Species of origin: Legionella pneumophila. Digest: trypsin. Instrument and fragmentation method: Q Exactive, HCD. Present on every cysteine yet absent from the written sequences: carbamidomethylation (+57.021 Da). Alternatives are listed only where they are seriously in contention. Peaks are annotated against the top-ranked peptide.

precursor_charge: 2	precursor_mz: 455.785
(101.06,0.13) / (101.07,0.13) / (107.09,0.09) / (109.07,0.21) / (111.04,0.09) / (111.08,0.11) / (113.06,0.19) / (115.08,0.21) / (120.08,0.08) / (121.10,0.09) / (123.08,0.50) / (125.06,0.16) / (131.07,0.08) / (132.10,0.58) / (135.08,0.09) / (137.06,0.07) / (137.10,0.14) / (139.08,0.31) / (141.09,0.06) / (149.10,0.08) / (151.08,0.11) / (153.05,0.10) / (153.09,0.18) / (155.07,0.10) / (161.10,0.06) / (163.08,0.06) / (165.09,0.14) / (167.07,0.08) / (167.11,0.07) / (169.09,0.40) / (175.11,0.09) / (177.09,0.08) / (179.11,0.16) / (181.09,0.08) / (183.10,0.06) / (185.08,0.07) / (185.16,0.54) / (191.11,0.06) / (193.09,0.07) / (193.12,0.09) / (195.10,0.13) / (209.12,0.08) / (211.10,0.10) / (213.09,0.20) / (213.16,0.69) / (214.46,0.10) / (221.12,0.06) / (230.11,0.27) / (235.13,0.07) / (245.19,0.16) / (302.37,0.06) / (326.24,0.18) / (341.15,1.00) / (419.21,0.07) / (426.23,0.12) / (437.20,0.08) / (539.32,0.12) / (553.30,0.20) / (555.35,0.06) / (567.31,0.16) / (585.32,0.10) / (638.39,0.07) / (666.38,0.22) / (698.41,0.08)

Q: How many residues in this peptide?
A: The peptide has 8 residues.

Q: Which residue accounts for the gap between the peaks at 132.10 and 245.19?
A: That is a gap of 113.09, so it matches leucine or isoleucine (L/I) (residue mass 113.08).

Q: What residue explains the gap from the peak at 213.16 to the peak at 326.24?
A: The match is leucine or isoleucine (L/I): gap 113.08, residue mass 113.08.

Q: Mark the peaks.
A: 341.15 -> int. PDQ, 213.16 -> b2, 132.10 -> y1, 185.16 -> a2, 666.38 -> b6, 326.24 -> b3, 245.19 -> y2, 567.31 -> y5-H2O, 101.07 -> Imm-Q, 585.32 -> y5, 698.41 -> y6, 638.39 -> a6

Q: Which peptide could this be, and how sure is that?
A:
1. LVIPDQLL: 90%

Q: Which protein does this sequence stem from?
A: Adenosine monophosphate-protein hydrolase SidD (sidD, Q5ZSQ2), residues 333 to 340.